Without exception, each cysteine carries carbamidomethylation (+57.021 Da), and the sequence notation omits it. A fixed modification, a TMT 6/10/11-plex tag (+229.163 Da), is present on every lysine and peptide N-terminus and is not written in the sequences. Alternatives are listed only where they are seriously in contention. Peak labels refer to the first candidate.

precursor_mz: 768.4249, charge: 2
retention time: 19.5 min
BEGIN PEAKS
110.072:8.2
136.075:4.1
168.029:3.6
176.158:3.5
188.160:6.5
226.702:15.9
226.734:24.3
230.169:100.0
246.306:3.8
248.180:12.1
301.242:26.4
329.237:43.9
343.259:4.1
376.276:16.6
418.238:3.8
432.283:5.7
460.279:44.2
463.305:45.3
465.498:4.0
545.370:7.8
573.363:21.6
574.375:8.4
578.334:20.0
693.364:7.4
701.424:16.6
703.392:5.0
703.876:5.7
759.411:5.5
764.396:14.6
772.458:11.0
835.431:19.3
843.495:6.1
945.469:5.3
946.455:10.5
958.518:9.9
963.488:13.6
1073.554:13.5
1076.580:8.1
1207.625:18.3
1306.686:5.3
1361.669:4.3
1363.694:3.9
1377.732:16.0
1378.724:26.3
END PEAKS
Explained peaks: 376.276: y1 +K, 463.305: y2 +S, 578.334: y3 +D, 693.364: y4 +D, 764.396: y5 +A, 835.431: y6 +A, 963.488: y7 +Q, 1076.580: y8 +I, 1207.625: y9 +M, 329.237: b1 +V, 460.279: b2 +M, 573.363: b3 +I, 701.424: b4 +Q, 772.458: b5 +A, 843.495: b6 +A, 958.518: b7 +D, 1073.554: b8 +D, 945.469: y7-18, 946.455: y7-17, 301.242: a1, 432.283: a2, 545.370: a3, 759.411: precursor-18^2, 230.169: tag ion, 574.375: b3 iso1
Candidates, best first:
* VMIQAADDSK - very strong
Modified residues: only the fixed ones
Calculated monoisotopic mass: 1534.8431 Da
Error: -5.1 ppm
Share of listed intensity explained: 76%
Residues whose order the peaks leave open: none

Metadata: Sample from Arabidopsis thaliana. The sample: material: whole seedlings. Protease: trypsin. Spectra from Q Exactive, fragmentation method HCD.